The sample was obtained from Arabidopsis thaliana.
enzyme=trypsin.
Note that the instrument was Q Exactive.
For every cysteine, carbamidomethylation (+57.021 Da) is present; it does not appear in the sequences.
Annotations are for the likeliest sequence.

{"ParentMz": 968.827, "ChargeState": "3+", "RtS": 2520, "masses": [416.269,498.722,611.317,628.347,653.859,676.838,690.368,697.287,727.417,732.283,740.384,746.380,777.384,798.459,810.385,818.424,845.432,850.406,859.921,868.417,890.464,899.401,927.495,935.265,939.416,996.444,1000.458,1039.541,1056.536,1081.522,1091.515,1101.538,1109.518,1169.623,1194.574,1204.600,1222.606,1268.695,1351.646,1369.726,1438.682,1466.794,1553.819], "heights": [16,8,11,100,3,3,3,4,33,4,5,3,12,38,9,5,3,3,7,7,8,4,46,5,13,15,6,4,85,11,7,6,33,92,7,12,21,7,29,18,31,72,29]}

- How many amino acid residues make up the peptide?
  25 residues in total.

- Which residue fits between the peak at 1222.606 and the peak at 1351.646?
  Gap: 129.040 | Match: glutamate (E) | Residue mass: 129.043

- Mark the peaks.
  - y(3), 416.27
- y(5), 628.35
- y(6), 727.42
- y(7), 798.46
- y(8), 927.50
- y(9), 1056.54
- y(10), 1169.62
- y(11), 1268.70
- y(12), 1369.73
- y(13), 1466.79
- y(14), 1553.82
- b(5), 697.29
- b(6), 810.39
- b(7), 939.42
- b(8), 996.44
- b(8)²⁺, 498.72
- b(9), 1109.52
- b(10), 1222.61
- b(11), 1351.65
- b(12), 1438.68
- b(15)²⁺, 868.42
- y(5)-NH3, 611.32
- y(19)-NH3²⁺, 1039.54
- b(9)-H2O, 1091.52
- b(10)-H2O, 1204.60
- b(15)-NH3²⁺, 859.92
- a(9), 1081.52

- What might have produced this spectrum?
  M(+15.99)KEEYLEGLLESPTVIEEAVPDQLR
ID confidence: 99%